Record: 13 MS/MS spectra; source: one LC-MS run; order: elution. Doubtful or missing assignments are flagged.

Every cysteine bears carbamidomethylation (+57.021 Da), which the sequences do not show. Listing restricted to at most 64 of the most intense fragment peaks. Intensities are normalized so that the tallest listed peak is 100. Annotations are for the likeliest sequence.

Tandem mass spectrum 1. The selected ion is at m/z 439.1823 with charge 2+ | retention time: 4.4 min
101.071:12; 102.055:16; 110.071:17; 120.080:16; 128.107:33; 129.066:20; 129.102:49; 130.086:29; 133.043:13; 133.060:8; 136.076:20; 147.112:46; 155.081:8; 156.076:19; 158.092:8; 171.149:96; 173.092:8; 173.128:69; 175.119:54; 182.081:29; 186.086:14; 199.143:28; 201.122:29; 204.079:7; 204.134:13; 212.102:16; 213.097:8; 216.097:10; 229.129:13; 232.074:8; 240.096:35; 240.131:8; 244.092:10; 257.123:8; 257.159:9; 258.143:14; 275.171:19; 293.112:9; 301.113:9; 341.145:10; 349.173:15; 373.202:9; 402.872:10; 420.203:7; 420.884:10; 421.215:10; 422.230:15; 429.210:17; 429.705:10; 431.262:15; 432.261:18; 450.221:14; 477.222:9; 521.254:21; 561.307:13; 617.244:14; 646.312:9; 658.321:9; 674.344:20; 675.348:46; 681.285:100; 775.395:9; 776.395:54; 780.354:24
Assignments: no assignments
Candidate peptides: no confident match

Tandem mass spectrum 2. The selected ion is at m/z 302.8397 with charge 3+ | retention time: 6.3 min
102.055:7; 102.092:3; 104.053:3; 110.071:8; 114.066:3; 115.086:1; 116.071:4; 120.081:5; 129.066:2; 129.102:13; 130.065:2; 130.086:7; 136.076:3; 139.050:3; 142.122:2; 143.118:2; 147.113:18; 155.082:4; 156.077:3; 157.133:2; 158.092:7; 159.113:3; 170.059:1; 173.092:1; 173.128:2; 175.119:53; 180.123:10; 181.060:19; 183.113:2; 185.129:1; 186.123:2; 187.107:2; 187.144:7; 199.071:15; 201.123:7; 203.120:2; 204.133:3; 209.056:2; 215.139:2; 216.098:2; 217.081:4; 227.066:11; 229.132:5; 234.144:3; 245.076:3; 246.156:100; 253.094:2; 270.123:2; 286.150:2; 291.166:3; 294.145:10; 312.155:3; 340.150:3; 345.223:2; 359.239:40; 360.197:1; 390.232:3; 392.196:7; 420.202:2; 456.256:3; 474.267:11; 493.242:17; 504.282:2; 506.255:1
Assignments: no assignments
Candidate peptides: unidentified

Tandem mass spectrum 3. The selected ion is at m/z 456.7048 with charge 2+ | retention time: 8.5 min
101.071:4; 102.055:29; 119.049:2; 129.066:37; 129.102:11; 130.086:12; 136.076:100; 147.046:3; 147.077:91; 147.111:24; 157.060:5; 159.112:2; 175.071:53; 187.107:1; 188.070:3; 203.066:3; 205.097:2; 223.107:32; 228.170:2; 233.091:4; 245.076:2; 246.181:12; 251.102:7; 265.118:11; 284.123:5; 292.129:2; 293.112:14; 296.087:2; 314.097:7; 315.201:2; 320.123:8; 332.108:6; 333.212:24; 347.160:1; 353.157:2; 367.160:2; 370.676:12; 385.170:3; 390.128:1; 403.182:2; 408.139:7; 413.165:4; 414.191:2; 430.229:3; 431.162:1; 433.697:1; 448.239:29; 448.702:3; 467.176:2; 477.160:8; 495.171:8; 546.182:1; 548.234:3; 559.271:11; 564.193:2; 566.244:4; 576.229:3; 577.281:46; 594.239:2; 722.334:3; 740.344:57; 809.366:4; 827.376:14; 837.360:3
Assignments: no assignments
Candidate peptides: none found

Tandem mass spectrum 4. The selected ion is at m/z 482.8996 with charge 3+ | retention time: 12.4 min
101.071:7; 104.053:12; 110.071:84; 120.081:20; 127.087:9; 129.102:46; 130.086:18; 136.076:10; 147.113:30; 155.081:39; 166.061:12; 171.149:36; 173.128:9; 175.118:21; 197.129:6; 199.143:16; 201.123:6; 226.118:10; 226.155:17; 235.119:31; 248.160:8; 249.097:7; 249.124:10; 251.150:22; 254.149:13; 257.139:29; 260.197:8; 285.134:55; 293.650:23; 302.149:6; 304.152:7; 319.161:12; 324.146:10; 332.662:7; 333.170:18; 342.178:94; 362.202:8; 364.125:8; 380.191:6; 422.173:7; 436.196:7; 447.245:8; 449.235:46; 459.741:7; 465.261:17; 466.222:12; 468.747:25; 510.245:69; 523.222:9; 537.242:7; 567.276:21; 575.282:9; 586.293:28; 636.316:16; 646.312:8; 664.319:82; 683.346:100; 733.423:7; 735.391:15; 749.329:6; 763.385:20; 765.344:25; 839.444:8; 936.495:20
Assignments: y1 +K (147.11), y3 +GD (319.16), y4 +F (466.22), y5 +T (567.28), y1-18 (129.10), y1-17 (130.09), b6-18 (749.33), immonium Q (101.07), immonium H (110.07), immonium F (120.08)
Candidate peptides:
1. EKHQDEITFGDK - moderate, 80%

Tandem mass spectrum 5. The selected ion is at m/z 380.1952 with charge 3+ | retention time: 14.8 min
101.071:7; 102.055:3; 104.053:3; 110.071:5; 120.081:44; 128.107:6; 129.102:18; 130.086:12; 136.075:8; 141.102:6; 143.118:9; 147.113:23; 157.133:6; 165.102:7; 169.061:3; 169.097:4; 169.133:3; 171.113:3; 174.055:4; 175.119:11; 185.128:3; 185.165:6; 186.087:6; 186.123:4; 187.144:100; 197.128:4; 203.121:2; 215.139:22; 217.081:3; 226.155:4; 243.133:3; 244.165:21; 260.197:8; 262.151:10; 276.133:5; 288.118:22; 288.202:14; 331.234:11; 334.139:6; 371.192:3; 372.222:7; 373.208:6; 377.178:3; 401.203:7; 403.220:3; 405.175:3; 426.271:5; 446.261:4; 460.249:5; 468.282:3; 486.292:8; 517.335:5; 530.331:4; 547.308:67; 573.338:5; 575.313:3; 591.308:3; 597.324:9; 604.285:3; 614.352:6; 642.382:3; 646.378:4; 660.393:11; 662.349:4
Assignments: no assignments
Candidate peptides: no confident match

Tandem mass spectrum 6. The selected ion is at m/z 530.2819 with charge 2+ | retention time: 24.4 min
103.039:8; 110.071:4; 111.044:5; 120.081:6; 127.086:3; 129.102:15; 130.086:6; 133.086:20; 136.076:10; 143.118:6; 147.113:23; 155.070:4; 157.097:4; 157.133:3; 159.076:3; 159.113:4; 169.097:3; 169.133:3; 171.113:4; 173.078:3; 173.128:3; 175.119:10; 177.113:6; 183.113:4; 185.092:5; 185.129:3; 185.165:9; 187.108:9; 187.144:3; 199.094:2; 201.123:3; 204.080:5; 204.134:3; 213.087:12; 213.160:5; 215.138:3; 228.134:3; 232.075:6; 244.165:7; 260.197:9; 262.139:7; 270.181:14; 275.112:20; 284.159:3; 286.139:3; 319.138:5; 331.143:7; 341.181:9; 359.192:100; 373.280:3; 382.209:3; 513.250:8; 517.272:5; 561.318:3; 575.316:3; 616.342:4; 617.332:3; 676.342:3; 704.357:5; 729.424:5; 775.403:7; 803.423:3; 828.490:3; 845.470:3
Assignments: y1 +R (175.12), y5 (517.27), y6 +V (616.34), y7 +L (729.42), y8 +V (828.49), b2 +CA (232.08), b3 +V (331.14), a2 (204.08)
Candidate peptides:
1. CAVLVGGIDR - moderate, 75%

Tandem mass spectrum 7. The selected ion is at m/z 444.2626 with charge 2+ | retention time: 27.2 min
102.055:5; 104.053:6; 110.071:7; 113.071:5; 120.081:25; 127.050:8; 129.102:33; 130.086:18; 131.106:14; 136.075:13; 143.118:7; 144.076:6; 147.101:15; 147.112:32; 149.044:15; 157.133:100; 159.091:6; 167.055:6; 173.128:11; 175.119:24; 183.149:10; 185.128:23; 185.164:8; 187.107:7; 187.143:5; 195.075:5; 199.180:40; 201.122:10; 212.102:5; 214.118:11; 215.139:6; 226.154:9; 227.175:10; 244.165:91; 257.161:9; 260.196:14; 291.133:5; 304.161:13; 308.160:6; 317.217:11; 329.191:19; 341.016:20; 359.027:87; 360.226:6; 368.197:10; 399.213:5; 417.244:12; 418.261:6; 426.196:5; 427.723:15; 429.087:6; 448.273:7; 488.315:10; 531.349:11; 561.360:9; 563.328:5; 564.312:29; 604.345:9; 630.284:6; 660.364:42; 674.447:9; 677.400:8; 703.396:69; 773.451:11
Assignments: y1 +K (147.11), y2 +I (260.20), y3 +G (317.22), y4 +T (418.26), y5 +L (531.35), y7 +GD (703.40), b2 +AL (185.13), y1-18 (129.10), y1-17 (130.09), y4-17^2 (201.12), a2 (157.13)
Candidate peptides:
1. ALGDLTGIK - moderate, 65%
2. LAGDLTGIK - very low, 30%
More than one peptide fits the precursor and some of the fragments.

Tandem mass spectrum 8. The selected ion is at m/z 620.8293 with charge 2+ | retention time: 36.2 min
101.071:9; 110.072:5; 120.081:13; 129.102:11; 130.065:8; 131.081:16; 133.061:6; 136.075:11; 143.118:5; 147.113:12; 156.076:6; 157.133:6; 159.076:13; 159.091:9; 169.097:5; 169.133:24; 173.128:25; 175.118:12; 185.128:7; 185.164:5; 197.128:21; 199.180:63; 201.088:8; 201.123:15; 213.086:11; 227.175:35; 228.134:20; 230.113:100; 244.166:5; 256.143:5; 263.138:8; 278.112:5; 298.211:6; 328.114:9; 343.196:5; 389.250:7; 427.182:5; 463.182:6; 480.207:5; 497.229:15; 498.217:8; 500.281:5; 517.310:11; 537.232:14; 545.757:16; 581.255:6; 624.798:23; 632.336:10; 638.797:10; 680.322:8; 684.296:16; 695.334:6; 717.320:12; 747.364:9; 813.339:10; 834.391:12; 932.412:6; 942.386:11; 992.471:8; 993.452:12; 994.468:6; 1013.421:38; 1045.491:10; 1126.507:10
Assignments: no assignments
Candidate peptides: no reliable match

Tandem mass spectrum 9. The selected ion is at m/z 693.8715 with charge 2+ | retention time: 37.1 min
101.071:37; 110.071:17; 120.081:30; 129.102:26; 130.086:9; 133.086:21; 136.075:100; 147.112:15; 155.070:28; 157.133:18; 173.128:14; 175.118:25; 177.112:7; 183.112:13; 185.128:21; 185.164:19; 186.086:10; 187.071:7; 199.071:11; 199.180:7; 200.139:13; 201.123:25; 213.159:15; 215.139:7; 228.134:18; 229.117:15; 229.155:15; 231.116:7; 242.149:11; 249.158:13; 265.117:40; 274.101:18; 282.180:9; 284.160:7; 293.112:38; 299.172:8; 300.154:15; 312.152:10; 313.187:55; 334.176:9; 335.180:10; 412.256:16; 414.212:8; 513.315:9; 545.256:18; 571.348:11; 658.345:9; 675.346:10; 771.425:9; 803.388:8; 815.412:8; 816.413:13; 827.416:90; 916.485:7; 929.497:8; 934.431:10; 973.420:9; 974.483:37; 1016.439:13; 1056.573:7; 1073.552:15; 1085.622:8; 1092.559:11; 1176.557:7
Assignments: no assignments
Candidate peptides: unidentified

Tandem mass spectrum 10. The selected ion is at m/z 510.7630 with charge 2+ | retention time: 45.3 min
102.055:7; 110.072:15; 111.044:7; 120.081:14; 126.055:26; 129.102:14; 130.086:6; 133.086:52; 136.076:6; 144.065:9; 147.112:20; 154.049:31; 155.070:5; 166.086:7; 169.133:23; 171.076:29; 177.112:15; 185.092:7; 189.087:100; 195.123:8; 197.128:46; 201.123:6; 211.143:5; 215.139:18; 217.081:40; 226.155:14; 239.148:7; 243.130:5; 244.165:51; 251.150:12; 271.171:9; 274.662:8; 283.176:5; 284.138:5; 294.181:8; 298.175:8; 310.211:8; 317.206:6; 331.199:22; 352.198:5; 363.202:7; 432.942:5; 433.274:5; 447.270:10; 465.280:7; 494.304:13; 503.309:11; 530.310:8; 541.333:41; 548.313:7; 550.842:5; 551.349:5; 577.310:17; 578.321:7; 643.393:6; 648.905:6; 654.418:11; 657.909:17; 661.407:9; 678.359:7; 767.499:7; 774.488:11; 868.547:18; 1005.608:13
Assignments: no assignments
Candidate peptides: unidentified
Seems to contain ions of: SEPVIHTLLPLSPK/3 at m/z 510.97, with y1 (147.11), b2 (217.08), y2 (244.17), y3 (331.20), y5 (541.33), y6 (654.42), y7 (767.50), y8 (868.55), y9 (1005.61)

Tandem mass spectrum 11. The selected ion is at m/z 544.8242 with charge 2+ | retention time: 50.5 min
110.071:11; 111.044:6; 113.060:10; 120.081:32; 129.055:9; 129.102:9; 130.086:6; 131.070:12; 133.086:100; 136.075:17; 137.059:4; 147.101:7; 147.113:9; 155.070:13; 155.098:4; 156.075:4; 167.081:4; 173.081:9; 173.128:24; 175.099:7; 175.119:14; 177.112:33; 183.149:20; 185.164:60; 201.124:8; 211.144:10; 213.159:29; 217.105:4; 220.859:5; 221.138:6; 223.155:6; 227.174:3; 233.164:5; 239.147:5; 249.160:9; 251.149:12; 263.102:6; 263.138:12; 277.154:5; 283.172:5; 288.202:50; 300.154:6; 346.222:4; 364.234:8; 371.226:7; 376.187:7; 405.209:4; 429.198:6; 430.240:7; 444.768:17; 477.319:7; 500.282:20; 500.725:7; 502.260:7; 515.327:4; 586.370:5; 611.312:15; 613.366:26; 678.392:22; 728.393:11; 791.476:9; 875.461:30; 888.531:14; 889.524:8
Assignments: y1 +R (175.12), y2 +L (288.20), y4 +NI (515.33), y5 +Y (678.39), y6 +L (791.48), y7 +P (888.53), y7^2 (444.77), b2 +SL (201.12), a2 (173.13), immonium Y (136.08)
Candidate peptides:
1. SLPLYNILR - high, 85%
Chemical formula: C51H85N13O13; Cleavages seen: 6 of 8

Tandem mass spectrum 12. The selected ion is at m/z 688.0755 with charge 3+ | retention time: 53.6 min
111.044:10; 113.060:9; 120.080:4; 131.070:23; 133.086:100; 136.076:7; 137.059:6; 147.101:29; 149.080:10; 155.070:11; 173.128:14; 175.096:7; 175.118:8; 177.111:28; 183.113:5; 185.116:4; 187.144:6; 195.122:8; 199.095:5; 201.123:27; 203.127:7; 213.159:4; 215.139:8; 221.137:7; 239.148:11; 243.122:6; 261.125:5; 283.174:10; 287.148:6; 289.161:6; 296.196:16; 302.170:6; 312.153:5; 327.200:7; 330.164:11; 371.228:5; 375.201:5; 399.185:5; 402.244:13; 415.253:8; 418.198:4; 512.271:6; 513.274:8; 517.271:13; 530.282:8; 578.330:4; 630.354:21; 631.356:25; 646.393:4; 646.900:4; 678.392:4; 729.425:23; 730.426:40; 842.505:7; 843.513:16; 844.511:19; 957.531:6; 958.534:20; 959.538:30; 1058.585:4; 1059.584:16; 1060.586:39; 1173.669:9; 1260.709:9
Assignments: no assignments
Candidate peptides: unknown

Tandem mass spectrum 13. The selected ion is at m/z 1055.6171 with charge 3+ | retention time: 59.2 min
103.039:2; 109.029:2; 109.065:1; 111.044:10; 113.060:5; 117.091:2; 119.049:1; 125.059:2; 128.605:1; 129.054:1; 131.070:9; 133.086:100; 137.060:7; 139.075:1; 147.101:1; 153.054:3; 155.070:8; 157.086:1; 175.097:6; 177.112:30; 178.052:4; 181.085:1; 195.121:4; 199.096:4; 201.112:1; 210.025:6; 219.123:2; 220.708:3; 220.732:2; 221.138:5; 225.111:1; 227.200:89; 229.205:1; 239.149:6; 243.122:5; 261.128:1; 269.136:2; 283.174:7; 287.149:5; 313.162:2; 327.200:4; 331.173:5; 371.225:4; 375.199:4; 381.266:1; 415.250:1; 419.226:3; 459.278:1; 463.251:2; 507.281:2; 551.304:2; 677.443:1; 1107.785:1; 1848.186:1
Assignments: no assignments
Candidate peptides: no reliable match

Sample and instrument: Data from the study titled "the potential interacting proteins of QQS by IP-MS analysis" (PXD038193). The sample under study is from Arabidopsis thaliana. Sample details: material: anthers; time: flower stage 12-15; genotype: QQS overexpression (35S:QQS-GFP); extract: anti-GFP immunoprecipitation. Proteins were proteolysed with trypsin. The peptide ions were fragmented by HCD; the mass spectrometer was LTQ.